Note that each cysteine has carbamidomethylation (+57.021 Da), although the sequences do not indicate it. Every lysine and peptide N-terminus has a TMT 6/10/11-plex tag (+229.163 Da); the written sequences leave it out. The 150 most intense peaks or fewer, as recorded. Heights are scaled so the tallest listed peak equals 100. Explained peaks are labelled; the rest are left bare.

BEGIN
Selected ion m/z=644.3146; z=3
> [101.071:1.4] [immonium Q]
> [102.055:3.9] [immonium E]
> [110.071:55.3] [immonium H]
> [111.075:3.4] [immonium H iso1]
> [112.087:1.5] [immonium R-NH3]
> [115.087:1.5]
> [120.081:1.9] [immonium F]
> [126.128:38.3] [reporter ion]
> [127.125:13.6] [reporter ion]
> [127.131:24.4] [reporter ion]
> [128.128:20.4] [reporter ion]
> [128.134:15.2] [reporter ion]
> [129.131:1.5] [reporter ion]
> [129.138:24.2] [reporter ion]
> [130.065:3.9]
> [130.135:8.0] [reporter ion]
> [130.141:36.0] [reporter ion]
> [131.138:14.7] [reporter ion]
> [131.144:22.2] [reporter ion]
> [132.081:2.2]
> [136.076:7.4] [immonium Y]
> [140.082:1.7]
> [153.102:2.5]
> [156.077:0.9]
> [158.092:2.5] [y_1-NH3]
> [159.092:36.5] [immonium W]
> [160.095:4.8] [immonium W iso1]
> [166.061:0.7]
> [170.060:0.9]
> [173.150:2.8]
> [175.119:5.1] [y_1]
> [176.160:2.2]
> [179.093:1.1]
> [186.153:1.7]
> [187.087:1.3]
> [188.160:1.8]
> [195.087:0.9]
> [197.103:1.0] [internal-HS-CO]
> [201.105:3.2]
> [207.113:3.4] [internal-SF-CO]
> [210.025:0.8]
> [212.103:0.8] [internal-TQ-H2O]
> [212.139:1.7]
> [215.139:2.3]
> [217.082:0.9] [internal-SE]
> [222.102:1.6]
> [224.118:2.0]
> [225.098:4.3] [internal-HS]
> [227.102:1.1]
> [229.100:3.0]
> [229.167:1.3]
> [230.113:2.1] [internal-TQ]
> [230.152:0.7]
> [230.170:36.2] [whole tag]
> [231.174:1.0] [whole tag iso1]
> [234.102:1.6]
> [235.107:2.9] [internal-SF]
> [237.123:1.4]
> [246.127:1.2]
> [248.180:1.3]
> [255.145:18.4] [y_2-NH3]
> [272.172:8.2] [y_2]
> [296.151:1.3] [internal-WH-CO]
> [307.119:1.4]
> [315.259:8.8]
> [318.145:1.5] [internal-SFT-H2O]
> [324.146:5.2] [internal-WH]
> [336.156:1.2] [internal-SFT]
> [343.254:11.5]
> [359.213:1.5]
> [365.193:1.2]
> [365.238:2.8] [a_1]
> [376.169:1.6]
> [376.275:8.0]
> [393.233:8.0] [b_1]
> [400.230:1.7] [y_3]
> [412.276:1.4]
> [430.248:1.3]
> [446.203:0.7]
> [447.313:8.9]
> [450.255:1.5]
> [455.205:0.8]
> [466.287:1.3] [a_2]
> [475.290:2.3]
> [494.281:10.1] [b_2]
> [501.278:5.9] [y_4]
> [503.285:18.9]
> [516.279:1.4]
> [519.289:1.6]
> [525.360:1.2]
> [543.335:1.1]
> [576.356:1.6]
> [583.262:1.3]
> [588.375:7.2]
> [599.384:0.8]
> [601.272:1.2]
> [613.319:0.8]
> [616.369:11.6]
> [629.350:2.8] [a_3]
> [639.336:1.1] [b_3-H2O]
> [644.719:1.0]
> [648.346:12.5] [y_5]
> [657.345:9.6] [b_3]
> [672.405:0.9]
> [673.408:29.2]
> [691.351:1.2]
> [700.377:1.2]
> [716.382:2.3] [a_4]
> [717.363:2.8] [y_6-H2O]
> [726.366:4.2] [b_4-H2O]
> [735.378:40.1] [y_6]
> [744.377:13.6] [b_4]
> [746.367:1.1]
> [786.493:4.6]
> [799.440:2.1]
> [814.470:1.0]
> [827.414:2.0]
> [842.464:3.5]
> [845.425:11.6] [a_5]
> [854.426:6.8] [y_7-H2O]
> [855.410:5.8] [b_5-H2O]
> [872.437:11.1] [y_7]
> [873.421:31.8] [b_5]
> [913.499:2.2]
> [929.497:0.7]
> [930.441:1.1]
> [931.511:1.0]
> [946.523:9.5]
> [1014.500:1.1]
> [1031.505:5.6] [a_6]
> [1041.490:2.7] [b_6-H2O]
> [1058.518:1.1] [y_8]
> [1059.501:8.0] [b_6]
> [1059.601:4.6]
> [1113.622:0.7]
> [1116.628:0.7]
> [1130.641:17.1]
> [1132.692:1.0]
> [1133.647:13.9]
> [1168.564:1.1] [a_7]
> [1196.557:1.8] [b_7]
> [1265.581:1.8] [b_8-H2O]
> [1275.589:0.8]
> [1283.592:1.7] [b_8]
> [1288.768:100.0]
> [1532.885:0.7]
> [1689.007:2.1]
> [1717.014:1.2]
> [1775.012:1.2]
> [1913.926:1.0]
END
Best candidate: YTYSEWHSFTQPR 0.99
Monoisotopic mass: 1929.9213 Da; Error: +0.4 ppm; Cleavages seen: 12 of 12; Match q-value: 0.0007; Residues the ladder does not order: none

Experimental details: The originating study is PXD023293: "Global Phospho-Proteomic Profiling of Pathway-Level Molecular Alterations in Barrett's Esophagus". The specimen is from Homo sapiens. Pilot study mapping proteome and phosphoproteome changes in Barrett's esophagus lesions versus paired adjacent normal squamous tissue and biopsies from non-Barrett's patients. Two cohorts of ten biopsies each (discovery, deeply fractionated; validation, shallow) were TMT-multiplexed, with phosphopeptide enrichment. Recorded for this sample: material: esophageal biopsy; multiplexed: Barrett's esophagus, paired adjacent normal and non-Barrett's control biopsies. The protease used was trypsin. Spectra were acquired on Q Exactive HF-X. Processing: isotope clusters collapsed and converted to charge 1; other peaks left as measured.